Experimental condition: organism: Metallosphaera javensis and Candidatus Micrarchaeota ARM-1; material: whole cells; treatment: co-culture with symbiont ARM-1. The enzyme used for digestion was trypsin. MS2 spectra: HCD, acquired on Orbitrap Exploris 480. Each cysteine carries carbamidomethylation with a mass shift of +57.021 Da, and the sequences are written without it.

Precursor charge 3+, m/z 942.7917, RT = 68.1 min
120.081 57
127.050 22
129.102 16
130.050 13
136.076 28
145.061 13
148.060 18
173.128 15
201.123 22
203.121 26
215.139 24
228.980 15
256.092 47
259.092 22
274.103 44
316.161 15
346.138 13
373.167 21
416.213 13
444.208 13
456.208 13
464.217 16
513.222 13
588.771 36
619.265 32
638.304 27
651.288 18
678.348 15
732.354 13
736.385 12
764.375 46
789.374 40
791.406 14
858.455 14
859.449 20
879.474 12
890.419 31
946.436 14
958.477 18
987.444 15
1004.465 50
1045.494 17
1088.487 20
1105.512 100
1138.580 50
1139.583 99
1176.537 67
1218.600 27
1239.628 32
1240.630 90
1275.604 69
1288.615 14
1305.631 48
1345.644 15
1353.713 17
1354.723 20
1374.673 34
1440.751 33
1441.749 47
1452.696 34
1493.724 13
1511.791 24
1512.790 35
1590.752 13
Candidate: MVDAPHLPEGEVVFSITNTGIRDAEE (confidence 0.99)
Modified residues: none; Calculated monoisotopic mass: 2825.3542 Da; Backbone bonds with an ion: 14 of 25; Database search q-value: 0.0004; Residues whose order the peaks leave open: M1-H6, P8-E11, R22-E25
Peak assignments:
148.06 y1
619.27 y5
732.35 y6
789.37 y7
890.42 y8
1004.47 y9
1105.51 y10
1218.60 y11
1305.63 y12
1452.70 y13
651.29 b6
764.38 b7
1176.54 b11
588.77 b11^2
1275.60 b12
638.30 b12^2
1374.67 b13
130.05 y1-18
259.09 y2-18
987.44 y9-17
1088.49 y10-17
1590.75 b15-18
203.12 a2
736.39 a7
173.13 int SI-28
201.12 int SI
215.14 int IT
416.21 int SITN
120.08 imm F